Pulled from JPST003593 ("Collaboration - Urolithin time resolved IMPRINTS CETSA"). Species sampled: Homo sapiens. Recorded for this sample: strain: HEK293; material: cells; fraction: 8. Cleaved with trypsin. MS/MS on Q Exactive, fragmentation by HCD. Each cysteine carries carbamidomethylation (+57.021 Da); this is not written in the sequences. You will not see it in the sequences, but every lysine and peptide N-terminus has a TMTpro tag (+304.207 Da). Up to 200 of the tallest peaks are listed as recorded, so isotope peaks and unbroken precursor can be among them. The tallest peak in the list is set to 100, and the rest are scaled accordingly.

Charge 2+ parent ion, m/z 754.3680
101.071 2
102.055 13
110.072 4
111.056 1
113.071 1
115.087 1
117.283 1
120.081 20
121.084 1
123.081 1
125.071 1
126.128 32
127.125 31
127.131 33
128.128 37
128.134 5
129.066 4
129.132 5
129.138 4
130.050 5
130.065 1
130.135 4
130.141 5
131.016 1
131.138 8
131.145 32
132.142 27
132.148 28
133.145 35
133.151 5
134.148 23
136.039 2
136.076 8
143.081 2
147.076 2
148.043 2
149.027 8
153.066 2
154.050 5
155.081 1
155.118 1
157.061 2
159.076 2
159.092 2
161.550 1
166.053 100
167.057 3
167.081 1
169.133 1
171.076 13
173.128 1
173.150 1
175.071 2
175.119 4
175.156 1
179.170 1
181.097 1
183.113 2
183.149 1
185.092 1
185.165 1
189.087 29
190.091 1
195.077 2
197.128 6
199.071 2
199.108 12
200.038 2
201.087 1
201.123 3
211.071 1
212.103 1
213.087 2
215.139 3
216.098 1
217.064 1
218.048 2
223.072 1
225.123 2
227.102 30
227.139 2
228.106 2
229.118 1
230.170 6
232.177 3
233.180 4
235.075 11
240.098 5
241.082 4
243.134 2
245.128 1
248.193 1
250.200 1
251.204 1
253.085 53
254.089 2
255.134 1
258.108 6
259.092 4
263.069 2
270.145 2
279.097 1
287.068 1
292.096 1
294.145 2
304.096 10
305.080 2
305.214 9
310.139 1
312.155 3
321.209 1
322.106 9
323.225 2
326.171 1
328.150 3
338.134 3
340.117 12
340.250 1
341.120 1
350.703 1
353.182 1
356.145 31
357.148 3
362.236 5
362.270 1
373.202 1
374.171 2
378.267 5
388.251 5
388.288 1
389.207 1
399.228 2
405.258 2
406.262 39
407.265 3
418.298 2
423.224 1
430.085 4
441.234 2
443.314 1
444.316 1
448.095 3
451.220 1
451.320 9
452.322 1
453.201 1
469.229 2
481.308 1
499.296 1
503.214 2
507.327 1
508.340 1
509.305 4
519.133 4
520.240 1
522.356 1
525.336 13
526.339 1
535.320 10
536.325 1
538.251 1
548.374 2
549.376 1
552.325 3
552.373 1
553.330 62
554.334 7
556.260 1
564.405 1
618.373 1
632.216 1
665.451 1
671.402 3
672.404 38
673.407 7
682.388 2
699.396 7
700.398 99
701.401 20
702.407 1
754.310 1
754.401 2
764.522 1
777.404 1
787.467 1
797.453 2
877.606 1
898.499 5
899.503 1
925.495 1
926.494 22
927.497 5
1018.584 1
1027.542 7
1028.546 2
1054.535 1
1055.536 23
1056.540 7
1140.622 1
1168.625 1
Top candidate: TFFPEEISSM[Oxidation] 99%
Monoisotopic mass: 1506.7237 Da
Error: -1.5 ppm
Share of listed intensity explained: 81%
Backbone bonds with an ion: 9 of 9
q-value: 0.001
Species: Homo sapiens
Order not fixed by the main ion series: none
Matched peaks: [(102.06, "imm E"), (120.08, "imm F"), (121.08, "imm F isotope"), (126.13, "reporter"), (127.13, "reporter"), (127.13, "reporter"), (128.13, "reporter"), (128.13, "reporter"), (129.13, "reporter"), (129.14, "reporter"), (130.14, "reporter"), (130.14, "reporter"), (131.14, "reporter"), (131.15, "reporter"), (132.14, "reporter"), (132.15, "reporter"), (133.15, "reporter"), (133.15, "reporter"), (134.15, "reporter"), (147.08, "int(SS-28)"), (148.04, "y_1-18"), (157.06, "int(SS-18)"), (166.05, "y_1"), (167.06, "y_1 isotope"), (173.13, "int(IS-28)"), (175.07, "int(SS)"), (183.11, "int(IS-18)"), (189.09, "y_2-64"), (190.09, "y_2-64 isotope"), (199.11, "int(PE-28)"), (201.12, "int(IS)"), (215.14, "int(EI-28)"), (225.12, "int(EI-18)"), (227.10, "int(PE)"), (228.11, "int(PE) isotope"), (235.08, "y_2-18"), (241.08, "int(EE-18)"), (243.13, "int(EI)"), (245.13, "int(FP)"), (253.09, "y_2"), (254.09, "y_2 isotope"), (259.09, "int(EE)"), (305.21, "intact tag"), (322.11, "y_3-18"), (338.13, "int(PEE-18)"), (340.12, "y_3"), (341.12, "y_3 isotope"), (356.15, "int(PEE)"), (357.15, "int(PEE) isotope"), (374.17, "int(FPE)"), (378.27, "a_1"), (406.26, "b_1"), (407.27, "b_1 isotope"), (453.20, "y_4"), (469.23, "int(PEEI)"), (503.21, "int(FPEE)"), (525.34, "a_2"), (526.34, "a_2 isotope"), (535.32, "b_2-18"), (536.33, "b_2-18 isotope"), (553.33, "b_2"), (554.33, "b_2 isotope"), (556.26, "int(PEEIS)"), (672.40, "a_3"), (673.41, "a_3 isotope"), (682.39, "b_3-18"), (700.40, "b_3"), (701.40, "b_3 isotope"), (702.41, "b_3 2nd isotope"), (797.45, "b_4"), (898.50, "a_5"), (899.50, "a_5 isotope"), (926.49, "b_5"), (927.50, "b_5 isotope"), (1027.54, "a_6"), (1028.55, "a_6 isotope"), (1055.54, "b_6"), (1056.54, "b_6 isotope"), (1140.62, "a_7"), (1168.63, "b_7")]